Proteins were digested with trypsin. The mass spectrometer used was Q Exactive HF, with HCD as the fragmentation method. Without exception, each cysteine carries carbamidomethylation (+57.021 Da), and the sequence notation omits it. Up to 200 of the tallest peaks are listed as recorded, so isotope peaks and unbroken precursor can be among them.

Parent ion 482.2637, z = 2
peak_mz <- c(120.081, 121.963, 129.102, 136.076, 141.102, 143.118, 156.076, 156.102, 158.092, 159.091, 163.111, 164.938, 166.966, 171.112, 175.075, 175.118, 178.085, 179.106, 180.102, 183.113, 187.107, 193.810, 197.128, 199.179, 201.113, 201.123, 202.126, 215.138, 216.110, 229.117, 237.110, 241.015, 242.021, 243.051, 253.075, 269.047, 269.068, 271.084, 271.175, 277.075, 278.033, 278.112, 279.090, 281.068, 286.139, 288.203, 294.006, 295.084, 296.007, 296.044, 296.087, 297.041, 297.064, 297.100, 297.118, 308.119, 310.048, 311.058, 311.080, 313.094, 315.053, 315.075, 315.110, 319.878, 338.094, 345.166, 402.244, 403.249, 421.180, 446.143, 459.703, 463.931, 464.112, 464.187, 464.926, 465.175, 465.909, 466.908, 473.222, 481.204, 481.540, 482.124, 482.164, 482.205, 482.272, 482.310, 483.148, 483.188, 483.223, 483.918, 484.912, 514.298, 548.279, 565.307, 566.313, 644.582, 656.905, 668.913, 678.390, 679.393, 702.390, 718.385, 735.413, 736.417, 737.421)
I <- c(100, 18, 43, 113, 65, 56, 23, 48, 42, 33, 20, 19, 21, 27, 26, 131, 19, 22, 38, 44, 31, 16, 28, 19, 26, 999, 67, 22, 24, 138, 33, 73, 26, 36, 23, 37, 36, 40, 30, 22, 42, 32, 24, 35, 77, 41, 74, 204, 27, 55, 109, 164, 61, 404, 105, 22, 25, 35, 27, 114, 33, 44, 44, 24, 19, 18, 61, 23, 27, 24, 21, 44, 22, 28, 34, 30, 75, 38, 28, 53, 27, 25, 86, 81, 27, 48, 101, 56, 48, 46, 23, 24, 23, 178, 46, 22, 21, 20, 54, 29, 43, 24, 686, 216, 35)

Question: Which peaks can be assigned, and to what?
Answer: 175.118 (y(1)), 288.203 (y(2)), 402.244 (y(3)), 565.307 (y(4)), 678.390 (y(5)), 735.413 (y(6)), 229.117 (b(2)), 286.139 (b(3)), 158.092 (y(1)-NH3), 271.175 (y(2)-NH3), 548.279 (y(4)-NH3), 718.385 (y(6)-NH3), 201.123 (a(2)), 143.118 (int(IG-CO)), 171.112 (int(IG)), 278.112 (int(YN)), 136.076 (Imm-Y), 202.126 (a(2) 13C), 403.249 (y(3) 13C), 566.313 (y(4) 13C), 679.393 (y(5) 13C), 736.417 (y(6) 13C), 737.421 (y(6) 13C2)

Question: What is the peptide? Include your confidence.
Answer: DIGLYNLR (99%)

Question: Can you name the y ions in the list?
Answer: y1, y2, y3, y4, y5 and y6.

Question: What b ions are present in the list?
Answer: b2 and b3.

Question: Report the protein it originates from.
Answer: Insulin-like growth factor 1 receptor (IGF1R, P08069), residues 127 to 134.